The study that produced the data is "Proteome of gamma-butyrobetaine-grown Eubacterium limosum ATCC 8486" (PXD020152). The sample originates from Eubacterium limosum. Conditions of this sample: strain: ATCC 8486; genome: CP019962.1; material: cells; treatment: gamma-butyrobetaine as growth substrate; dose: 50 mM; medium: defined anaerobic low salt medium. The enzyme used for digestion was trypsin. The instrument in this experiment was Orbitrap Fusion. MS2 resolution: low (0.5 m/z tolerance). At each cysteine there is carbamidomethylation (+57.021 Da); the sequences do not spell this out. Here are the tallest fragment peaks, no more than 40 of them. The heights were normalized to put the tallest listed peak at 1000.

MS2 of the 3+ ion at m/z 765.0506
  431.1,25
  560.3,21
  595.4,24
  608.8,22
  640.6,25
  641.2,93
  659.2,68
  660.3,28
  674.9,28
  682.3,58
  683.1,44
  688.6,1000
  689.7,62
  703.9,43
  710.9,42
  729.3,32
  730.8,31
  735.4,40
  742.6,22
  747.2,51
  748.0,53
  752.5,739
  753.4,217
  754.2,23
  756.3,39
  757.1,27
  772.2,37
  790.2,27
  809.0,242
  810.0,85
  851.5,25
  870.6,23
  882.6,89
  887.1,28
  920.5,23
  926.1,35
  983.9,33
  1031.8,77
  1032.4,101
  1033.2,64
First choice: ETPDSFIPGQFVNPANPAVHR
ID confidence: strong
PTMs: none
Molecular formula: C103H153N29O31
Calculated mass: 2292.1287 Da
Mass error: +0.5 ppm
Intensity explained: 63%
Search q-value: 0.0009
Residues whose order the peaks leave open: E1-T2, P3-D4, G9-R21
Peak labels:
  431.1,25 "unassigned"
  560.3,21 "unassigned"
  595.4,24 "unassigned"
  608.8,22 "unassigned"
  640.6,25 "unassigned"
  641.2,93 "unassigned"
  659.2,68 "b6-18"
  660.3,28 "b6-18 M+1"
  674.9,28 "unassigned"
  682.3,58 "unassigned"
  683.1,44 "unassigned"
  688.6,1000 "y19^3+"
  689.7,62 "unassigned"
  703.9,43 "y13^2+"
  710.9,42 "unassigned"
  729.3,32 "unassigned"
  730.8,31 "unassigned"
  735.4,40 "unassigned"
  742.6,22 "unassigned"
  747.2,51 "unassigned"
  748.0,53 "unassigned"
  752.5,739 "y14^2+"
  753.4,217 "unassigned"
  754.2,23 "unassigned"
  756.3,39 "unassigned"
  757.1,27 "unassigned"
  772.2,37 "unassigned"
  790.2,27 "b7"
  809.0,242 "y15^2+"
  810.0,85 "unassigned"
  851.5,25 "unassigned"
  870.6,23 "unassigned"
  882.6,89 "y16^2+"
  887.1,28 "unassigned"
  920.5,23 "unassigned"
  926.1,35 "y17^2+"
  983.9,33 "unassigned"
  1031.8,77 "unassigned"
  1032.4,101 "y19^2+"
  1033.2,64 "unassigned"